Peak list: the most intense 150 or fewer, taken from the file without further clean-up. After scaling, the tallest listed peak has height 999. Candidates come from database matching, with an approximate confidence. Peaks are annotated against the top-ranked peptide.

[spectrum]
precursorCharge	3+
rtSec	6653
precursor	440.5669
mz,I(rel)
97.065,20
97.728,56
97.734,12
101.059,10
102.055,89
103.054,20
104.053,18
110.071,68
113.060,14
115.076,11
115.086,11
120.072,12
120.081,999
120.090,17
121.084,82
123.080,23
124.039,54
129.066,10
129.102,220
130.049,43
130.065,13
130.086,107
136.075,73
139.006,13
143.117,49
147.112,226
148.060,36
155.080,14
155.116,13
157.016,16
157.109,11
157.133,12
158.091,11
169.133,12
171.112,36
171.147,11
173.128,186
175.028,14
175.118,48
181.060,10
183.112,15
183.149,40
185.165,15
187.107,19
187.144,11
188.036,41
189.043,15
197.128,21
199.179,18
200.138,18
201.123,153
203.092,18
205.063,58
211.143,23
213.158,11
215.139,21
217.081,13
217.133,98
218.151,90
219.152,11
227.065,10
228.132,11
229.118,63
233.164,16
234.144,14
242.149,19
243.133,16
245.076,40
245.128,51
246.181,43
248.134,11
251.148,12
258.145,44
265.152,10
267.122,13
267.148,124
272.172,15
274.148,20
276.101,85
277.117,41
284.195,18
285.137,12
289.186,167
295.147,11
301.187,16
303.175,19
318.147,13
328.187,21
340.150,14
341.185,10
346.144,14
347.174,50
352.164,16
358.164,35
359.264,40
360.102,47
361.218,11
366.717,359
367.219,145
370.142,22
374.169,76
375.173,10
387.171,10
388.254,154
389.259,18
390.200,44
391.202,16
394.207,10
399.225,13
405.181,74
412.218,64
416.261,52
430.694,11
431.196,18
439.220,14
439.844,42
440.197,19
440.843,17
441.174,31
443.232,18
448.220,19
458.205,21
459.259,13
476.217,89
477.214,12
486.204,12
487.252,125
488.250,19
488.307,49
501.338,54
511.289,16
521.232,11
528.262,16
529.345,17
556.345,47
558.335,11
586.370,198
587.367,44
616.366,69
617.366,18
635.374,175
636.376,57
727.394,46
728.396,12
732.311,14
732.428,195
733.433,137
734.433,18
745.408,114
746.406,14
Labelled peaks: 147.112 [y1], 218.151 [y2], 289.186 [y3], 388.254 [y4], 501.338 [y5], 616.366 [y6], 745.408 [y7], 201.123 [b2], 258.145 [b3], 405.181 [b4], 476.217 [b5], 129.102 [y1-H2O], 130.086 [y1-NH3], 200.138 [y2-H2O], 727.394 [y7-H2O], 183.112 [b2-H2O], 387.171 [b4-H2O], 412.218 [b5-CH4SO], 458.205 [b5-H2O], 511.289 [b6-CH4SO], 173.128 [a2], 448.220 [a5], 242.149 [internal VAA], 276.101 [internal GM(+15.99)A], 284.195 [internal LVA], 318.147 [internal LGM(+15.99)], 328.187 [internal DLV], 399.225 [internal DLVA], 102.055 [imm. E], 104.053 [imm. M], 219.152 [y2 13C], 389.259 [y4 13C], 617.366 [y6 13C], 728.396 [y7-H2O 13C], 746.406 [y7 13C]
Peptide call: SLGM(+15.99)AVEDLVAAK - almost certain, 99%
Mods: oxidation on M4; Elemental formula: C56H98N14O20S; Explained intensity: 31%; Cleavages seen: 11 of 12; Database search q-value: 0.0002; Observed mass: 1318.679 Da

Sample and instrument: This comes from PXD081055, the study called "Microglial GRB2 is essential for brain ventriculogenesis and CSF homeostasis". Sample origin: Mus musculus. Recorded for this sample: material: whole brain; genotype: wild type (Grb2 fl/fl control). The proteins underwent trypsin digestion. Run on Q Exactive Plus, fragmented with HCD.